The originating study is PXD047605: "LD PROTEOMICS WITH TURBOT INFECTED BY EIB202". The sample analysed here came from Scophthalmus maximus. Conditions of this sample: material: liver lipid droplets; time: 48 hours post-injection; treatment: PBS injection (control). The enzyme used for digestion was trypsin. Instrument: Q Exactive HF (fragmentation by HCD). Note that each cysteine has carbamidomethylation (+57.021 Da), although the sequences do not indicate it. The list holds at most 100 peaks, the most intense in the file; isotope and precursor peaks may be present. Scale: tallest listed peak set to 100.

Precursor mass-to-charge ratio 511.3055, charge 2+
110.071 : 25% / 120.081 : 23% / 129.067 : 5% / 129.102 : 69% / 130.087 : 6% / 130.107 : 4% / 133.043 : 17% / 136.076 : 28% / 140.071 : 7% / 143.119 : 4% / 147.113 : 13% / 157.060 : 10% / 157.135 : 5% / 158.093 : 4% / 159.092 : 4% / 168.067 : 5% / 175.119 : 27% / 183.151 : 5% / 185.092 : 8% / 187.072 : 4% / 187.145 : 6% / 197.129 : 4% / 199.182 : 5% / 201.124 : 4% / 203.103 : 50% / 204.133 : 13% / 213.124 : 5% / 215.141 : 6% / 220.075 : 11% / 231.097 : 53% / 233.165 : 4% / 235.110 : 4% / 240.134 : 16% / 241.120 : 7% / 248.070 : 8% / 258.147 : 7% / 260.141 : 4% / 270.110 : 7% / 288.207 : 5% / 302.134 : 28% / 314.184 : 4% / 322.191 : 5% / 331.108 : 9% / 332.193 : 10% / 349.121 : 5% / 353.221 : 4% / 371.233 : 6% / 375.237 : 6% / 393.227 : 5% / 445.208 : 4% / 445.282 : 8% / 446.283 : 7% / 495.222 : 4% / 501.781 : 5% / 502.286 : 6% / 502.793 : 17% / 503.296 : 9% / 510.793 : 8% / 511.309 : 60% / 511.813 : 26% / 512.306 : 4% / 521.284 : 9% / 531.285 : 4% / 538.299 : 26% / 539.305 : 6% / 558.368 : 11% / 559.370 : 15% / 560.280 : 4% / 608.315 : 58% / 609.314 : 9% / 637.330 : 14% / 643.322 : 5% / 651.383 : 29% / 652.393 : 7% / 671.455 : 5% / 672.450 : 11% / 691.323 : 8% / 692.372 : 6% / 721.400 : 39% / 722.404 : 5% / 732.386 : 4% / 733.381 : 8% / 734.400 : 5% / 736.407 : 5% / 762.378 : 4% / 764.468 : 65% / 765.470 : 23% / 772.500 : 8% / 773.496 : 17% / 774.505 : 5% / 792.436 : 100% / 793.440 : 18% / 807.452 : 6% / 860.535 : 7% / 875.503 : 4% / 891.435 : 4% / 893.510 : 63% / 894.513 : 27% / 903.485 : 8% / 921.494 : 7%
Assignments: 175.119 [y(1)], 288.207 [y(2)], 375.237 [y(3)], 538.299 [y(4)], 651.383 [y(5)], 764.468 [y(6)], 893.510 [y(7)], 258.147 [b(2)], 371.233 [b(3)], 734.400 [b(6)], 158.093 [y(1)-NH3], 875.503 [y(7)-H2O], 240.134 [b(2)-H2O], 241.120 [b(2)-NH3], 353.221 [b(3)-H2O], 502.793 [p-NH3++], 511.309 [p++], 136.076 [imm. Y], 503.296 [p-NH3++ isotope], 511.813 [p++ isotope], 539.305 [y(4) isotope], 765.470 [y(6) isotope], 894.513 [y(7) isotope]
Sequence: KELLYSIR (confident)
Modifications: none
Explained intensity: 34%
Cleavages seen: 7 of 7
Measured neutral mass: 1020.596 Da
Stretches of unproven order: none
Looks chimeric with: TEALSQAFR (2+, m/z 511.77): 231.097 [b(2)], 302.134 [b(3)], 322.191 [y(2)], 393.227 [y(3)], 521.284 [y(4)], 608.315 [y(5)], 721.400 [y(6)], 792.436 [y(7)]